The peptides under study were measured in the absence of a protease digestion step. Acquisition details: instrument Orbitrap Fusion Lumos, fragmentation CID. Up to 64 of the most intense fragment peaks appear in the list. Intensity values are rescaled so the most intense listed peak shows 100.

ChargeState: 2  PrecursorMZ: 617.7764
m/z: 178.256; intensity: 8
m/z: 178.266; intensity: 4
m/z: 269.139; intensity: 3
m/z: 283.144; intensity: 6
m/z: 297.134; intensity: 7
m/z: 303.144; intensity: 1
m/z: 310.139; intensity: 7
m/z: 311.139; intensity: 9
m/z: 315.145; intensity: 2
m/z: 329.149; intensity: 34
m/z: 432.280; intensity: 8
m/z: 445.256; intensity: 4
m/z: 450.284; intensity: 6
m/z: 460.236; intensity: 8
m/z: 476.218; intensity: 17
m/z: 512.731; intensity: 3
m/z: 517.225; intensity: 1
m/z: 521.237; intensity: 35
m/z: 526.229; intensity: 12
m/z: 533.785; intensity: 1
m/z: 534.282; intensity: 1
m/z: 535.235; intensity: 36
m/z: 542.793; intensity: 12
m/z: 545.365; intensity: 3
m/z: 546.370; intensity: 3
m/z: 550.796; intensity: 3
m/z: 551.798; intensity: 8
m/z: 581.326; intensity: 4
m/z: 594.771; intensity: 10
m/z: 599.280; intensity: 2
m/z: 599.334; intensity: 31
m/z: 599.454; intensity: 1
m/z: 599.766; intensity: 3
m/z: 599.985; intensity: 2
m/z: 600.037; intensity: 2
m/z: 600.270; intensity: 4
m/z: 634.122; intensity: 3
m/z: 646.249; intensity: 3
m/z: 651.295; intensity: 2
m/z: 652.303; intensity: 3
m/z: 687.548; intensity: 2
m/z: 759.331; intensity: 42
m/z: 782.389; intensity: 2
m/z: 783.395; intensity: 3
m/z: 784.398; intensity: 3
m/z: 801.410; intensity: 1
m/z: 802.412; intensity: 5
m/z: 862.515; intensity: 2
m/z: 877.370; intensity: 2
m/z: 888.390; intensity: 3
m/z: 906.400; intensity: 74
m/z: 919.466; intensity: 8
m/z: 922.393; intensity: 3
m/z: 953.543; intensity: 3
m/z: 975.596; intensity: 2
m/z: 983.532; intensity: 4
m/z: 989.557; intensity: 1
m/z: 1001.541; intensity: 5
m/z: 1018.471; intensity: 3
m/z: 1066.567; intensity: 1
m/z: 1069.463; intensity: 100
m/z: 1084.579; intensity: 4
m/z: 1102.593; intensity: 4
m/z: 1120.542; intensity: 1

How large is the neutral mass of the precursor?
1233.538 Da, the result of (m/z minus 1.00728) times 2.

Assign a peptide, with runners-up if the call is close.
{"SEEHYIFYF": "98%"}

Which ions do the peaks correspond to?
  311.139 y2-H2O
  329.149 y2
  476.218 y3
  526.229 b8-H2O^2
  535.235 b8^2
  646.249 b5
  759.331 b6
  888.390 b7-H2O
  906.400 b7
  1018.471 y7
  1069.463 b8

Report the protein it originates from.
Ras GTPase-activating protein 1 (RASA1, P20936), residues 549 to 557.

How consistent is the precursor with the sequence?
By calculation the m/z is 617.7744, which means an error of +3.2 ppm.